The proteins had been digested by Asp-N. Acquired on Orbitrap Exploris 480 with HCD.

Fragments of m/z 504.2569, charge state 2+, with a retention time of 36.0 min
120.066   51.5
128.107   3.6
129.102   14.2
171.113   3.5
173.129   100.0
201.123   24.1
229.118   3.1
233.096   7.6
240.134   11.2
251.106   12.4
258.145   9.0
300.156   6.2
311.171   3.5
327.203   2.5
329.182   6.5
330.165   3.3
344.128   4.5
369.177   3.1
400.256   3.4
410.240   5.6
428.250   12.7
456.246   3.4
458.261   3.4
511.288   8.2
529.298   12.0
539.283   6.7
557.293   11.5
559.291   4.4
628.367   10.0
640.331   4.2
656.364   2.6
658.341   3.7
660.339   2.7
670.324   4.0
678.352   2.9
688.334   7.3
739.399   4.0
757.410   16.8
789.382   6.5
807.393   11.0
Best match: TVEKAVEMT 0.99
Mods: none | Formula: C42H74N10O16S | Mass error: -1.2 ppm | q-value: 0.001 | Observed mass: 1006.499 Da | Cleavage: one end was not made by the enzyme
Peak labels:
120.066   51.5 <y1>
128.107   3.6 <none>
129.102   14.2 <none>
171.113   3.5 <internal AV>
173.129   100.0 <a2>
201.123   24.1 <b2>
229.118   3.1 <internal VE>
233.096   7.6 <y2-H2O>
240.134   11.2 <internal EK-H2O>
251.106   12.4 <y2>
258.145   9.0 <internal EK>
300.156   6.2 <internal AVE>
311.171   3.5 <internal EKA-H2O>
327.203   2.5 <none>
329.182   6.5 <internal EKA>
330.165   3.3 <b3>
344.128   4.5 <none>
369.177   3.1 <none>
400.256   3.4 <none>
410.240   5.6 <none>
428.250   12.7 <internal VEKA>
456.246   3.4 <none>
458.261   3.4 <b4>
511.288   8.2 <b5-H2O>
529.298   12.0 <b5>
539.283   6.7 <none>
557.293   11.5 <none>
559.291   4.4 <none>
628.367   10.0 <b6>
640.331   4.2 <none>
656.364   2.6 <none>
658.341   3.7 <none>
660.339   2.7 <y6-H2O>
670.324   4.0 <none>
678.352   2.9 <y6>
688.334   7.3 <none>
739.399   4.0 <b7-H2O>
757.410   16.8 <b7>
789.382   6.5 <y7-H2O>
807.393   11.0 <y7>